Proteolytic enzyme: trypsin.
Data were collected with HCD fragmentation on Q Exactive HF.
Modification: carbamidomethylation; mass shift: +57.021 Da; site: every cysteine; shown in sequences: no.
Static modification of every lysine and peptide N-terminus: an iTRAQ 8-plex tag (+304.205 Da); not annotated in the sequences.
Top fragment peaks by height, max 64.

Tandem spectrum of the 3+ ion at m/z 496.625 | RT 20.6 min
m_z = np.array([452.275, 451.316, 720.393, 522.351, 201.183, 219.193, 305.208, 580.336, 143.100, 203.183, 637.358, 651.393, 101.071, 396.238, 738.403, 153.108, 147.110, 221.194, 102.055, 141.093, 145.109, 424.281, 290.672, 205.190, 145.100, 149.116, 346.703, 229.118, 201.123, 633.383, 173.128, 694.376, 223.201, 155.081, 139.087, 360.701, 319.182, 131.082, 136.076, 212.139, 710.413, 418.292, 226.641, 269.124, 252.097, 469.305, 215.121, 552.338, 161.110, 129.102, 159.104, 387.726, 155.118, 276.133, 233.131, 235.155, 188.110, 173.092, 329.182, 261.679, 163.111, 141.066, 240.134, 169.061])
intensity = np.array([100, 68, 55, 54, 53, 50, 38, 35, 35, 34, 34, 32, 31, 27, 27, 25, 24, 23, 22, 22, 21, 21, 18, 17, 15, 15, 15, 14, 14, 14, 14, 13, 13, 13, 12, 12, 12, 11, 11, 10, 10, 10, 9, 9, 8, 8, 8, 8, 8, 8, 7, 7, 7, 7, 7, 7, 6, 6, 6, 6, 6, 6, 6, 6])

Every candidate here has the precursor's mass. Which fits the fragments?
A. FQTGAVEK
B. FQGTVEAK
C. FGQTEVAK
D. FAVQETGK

The answer is B.

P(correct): 99%
Annotated peaks: 101.071 -> immonium Q; 102.055 -> immonium E; 261.679 -> y2++; 305.208 -> whole tag; 424.281 -> a1; 451.316 -> y1; 452.275 -> b1; 522.351 -> y2; 552.338 -> a2; 580.336 -> b2; 633.383 -> y3-H2O; 637.358 -> b3; 651.393 -> y3; 710.413 -> a4; 720.393 -> b4-H2O; 738.403 -> b4